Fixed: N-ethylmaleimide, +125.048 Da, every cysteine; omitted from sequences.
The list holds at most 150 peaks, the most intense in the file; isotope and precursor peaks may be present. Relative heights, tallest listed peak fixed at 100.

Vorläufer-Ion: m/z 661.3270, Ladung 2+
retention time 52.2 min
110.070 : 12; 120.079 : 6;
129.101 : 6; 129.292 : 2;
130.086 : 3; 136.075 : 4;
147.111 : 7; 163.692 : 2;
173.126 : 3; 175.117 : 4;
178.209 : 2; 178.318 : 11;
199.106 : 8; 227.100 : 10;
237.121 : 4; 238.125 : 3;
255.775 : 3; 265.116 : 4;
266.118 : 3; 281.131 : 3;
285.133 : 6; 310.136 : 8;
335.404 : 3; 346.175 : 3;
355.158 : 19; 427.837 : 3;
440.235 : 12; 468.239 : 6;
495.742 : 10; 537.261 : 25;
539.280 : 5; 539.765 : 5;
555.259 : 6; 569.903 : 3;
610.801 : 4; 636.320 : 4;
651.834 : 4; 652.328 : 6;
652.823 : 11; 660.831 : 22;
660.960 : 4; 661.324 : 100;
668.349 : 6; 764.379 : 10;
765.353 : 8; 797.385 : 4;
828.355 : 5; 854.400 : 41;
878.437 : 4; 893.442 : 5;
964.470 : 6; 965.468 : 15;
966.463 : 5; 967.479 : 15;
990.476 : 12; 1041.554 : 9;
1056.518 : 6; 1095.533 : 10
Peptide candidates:
* PEQLGELDAHGR 99%
Modifications: none | Chemical formula: C55H88N18O20 | Theoretical neutral mass: 1320.6422 Da | Error: -2.1 ppm | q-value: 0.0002 | Precursor neutral mass: 1320.639 Da | Peptide ends: one end was not made by the enzyme | Order not shown by the fragments: P1-E2, A9-G11
Labelled peaks: [(175.117, "y1"), (440.235, "y4"), (555.259, "y5"), (668.349, "y6"), (797.385, "y7"), (854.400, "y8"), (967.479, "y9"), (1095.533, "y10"), (227.100, "b2"), (355.158, "b3"), (468.239, "b4"), (539.280, "y10-H2O 2+"), (539.765, "y10-NH3 2+"), (199.106, "a2"), (652.328, "parent-H2O 2+"), (652.823, "parent-NH3 2+"), (661.324, "parent 2+"), (110.070, "H immonium")]

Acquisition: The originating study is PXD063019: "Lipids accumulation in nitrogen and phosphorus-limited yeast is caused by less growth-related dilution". Organisms in this study: Yarrowia lipolytica and Rhodotorula toruloides. Experimental condition: strain: IFO0880; material: cells; method: label-free data-dependent acquisition, Orbitrap Fusion Lumos. Protease: trypsin. Acquired with HCD fragmentation.